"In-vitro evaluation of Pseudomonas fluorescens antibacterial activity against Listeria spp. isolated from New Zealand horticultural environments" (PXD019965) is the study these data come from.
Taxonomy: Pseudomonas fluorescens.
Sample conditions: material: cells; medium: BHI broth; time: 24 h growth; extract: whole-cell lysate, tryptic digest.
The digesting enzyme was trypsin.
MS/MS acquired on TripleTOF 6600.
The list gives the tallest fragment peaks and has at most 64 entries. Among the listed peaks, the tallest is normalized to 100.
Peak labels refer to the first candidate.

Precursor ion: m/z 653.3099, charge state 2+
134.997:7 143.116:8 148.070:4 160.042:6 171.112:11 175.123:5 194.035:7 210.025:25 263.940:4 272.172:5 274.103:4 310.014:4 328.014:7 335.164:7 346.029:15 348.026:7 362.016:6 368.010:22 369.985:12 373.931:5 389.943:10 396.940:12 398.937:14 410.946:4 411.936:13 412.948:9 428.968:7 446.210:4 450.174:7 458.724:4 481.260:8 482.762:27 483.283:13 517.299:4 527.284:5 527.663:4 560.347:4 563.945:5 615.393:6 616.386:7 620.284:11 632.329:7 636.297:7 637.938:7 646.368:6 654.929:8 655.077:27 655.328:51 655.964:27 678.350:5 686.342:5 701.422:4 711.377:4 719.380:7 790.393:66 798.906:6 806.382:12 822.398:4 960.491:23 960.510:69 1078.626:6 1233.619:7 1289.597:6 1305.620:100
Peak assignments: 450.17 = y3, 620.28 = y5, 806.38 = y7, 171.11 = b2, 686.34 = b7, 458.72 = y8-H2O²⁺, 143.12 = a2, 1305.62 = p
Proposed sequence: LGSNQSVAVDC(cam)R (very likely, 90%)
Modified residues: carbamidomethylation on C11
Precursor error: -6.9 ppm
Explained intensity: 19%
Cleavages seen: 4 of 11
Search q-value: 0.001
Order taken from the database: L1-G2, S3-Q5, S6-V7, A8-V9, D10-R12